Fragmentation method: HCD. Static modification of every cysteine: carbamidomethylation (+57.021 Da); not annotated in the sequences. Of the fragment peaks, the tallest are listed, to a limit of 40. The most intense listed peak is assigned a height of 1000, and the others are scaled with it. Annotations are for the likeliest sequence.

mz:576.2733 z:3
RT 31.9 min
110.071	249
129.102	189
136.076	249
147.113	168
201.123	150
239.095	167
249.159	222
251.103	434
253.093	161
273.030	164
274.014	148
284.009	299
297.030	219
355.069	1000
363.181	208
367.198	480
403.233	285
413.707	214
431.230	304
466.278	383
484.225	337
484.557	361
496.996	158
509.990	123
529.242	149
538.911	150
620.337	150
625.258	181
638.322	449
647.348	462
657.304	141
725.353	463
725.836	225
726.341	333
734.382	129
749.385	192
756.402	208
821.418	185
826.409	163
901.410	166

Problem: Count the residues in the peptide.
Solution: Peptide length = 15 residues.

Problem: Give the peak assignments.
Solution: y1 (147.113) | y3 (466.278) | y5 (638.322) | y6 (725.353) | y6^2+ (363.181) | y7 (826.409) | y7^2+ (413.707) | y12^2+ (657.304) | y13^2+ (725.836) | y13^3+ (484.225) | b4 (529.242) | b8 (901.410) | y1-18 (129.102) | a2 (249.159) | imm H (110.071) | imm Y (136.076) | y13^3+ isotope (484.557) | y13^2+ isotope (726.341)

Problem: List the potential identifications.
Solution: LYHDISGDTSGDYRK (firm, 99%)